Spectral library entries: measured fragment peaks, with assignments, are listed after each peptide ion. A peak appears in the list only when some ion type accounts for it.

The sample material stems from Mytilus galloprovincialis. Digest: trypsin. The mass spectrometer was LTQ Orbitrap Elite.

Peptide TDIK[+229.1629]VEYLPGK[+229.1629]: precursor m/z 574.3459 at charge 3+
102.0546|20 [Imm-E];
136.0756|254 [Imm-Y];
189.0869|51 [a2];
201.1233|67 [int DI-CO];
217.0817|138 [b2];
229.1181|46 [int DI];
230.1700|460 [whole tag];
265.1182|71 [int EY-CO];
293.1129|24 [int EY];
330.1655|25 [b3];
376.2757|157 [y1];
429.3381|40 [int K[+229.1629]V-CO];
433.2971|368 [y2];
443.3523|15 [int IK[+229.1629]-CO];
457.3337|53 [int K[+229.1629]V];
471.3489|100 [int IK[+229.1629]];
530.3495|999 [y3];
570.4182|25 [int IK[+229.1629]V];
586.3757|234 [int DIK[+229.1629]];
643.4346|61 [y4];
659.4276|70 [a4];
669.4124|22 [b4-H2O];
685.4409|14 [int DIK[+229.1629]V];
687.4231|308 [b4];
699.4611|54 [int IK[+229.1629]VE];
749.4382|21 [int K[+229.1629]VEY];
758.4985|28 [a5];
786.4910|95 [b5];
806.4966|41 [y5];
887.5370|49 [a6];
915.5348|183 [b6];
935.5345|14 [y6];
1050.5972|36 [a7];
1078.6003|29 [b7];
1191.6705|17 [b8]
Conf.: near certain, 99%